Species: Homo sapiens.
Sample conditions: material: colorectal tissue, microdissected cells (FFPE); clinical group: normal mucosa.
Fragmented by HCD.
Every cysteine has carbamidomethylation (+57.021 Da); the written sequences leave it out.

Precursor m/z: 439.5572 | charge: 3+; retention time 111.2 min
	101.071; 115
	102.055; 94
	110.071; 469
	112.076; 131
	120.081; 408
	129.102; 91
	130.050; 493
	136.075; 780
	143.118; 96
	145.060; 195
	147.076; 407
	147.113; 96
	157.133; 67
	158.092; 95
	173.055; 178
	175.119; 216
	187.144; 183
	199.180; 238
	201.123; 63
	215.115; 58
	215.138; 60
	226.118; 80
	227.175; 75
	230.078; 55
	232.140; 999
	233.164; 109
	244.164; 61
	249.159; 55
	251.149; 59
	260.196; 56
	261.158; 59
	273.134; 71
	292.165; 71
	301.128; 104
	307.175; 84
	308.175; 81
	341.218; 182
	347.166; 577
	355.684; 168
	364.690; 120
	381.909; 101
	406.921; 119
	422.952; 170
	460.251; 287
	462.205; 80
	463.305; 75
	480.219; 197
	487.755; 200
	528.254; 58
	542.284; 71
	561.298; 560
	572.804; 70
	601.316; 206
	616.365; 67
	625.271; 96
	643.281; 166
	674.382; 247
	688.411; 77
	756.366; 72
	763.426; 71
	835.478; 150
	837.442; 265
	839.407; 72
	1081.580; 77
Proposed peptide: N[Deamidated]GGIHYITLDGR (very high)
Modified residues: deamidation on N1
Calculated monoisotopic mass: 1315.6521 Da
Mass error: -1.7 ppm
Bonds covered: 11 of 11
Protein's organism: Homo sapiens
Observed mass: 1315.650 Da
Stretches of unproven order: none
Marked peaks: 110.07 (imm(H)), 136.08 (imm(Y)), 145.06 (a2), 158.09 (y1-17), 173.06 (b2), 175.12 (y1), 187.14 (internal IT-28), 215.12 (y2-17), 215.14 (internal IT), 230.08 (b3), 232.14 (y2), 251.15 (internal IH), 273.13 (internal HY-28), 301.13 (internal HY), 347.17 (y3), 460.25 (y4), 462.21 (b5-18), 480.22 (b5), 487.76 (y8^2+), 561.30 (y5), 572.80 (y10^2+), 601.32 (y11^2+), 625.27 (b6-18), 643.28 (b6), 674.38 (y6), 756.37 (b7), 837.44 (y7), 839.41 (b8-18)